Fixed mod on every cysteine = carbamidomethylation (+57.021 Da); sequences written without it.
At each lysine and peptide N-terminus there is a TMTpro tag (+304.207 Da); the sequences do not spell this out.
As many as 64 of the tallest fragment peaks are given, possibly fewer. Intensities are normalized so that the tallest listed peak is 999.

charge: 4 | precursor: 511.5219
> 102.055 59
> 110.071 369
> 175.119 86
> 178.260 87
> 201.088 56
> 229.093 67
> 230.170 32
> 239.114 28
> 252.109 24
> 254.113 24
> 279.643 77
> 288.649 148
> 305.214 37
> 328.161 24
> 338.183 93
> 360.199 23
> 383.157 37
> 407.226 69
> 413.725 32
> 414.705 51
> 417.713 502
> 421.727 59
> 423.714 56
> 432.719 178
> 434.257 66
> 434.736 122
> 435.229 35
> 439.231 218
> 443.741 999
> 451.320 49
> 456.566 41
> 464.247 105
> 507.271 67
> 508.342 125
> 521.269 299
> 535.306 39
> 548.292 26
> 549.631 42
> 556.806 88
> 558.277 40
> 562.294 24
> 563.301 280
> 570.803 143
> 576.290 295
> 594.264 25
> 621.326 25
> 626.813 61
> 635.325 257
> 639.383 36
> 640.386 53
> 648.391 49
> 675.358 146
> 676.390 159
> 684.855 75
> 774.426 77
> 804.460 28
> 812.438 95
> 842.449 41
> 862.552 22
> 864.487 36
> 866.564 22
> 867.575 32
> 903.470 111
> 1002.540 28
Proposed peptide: EEIHNNVEVVHTYR
Probability correct: 99%
Elemental formula: C83[13C]7H140N24[15N]2O28
Calculated mass: 2042.0506 Da
Error: +3.9 ppm
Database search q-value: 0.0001
Species: Mus musculus
Annotated peaks: 102.055 = immonium E, 110.071 = immonium H, 175.119 = y1, 229.093 = int(NN), 239.114 = int(HT), 252.109 = int(HN), 279.643 = y4-H2O^2, 288.649 = y4^2, 305.214 = intact tag, 328.161 = int(NNV), 338.183 = y2, 407.226 = b4^2, 434.257 = b1, 439.231 = y3, 456.566 = y11^3, 464.247 = b5^2, 521.269 = b6^2, 535.306 = a2, 558.277 = y4-H2O, 562.294 = b7-NH3^2, 563.301 = b2, 570.803 = b7^2, 576.290 = y4, 626.813 = b8-NH3^2, 635.325 = b8^2, 648.391 = a3, 675.358 = y5, 676.390 = b3, 684.855 = b9^2, 774.426 = y6, 903.470 = y7, 1002.540 = y8

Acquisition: Sample from Mus musculus. Proteolysis: trypsin. Fragmentation was carried out by HCD, with Orbitrap Fusion Lumos as the instrument.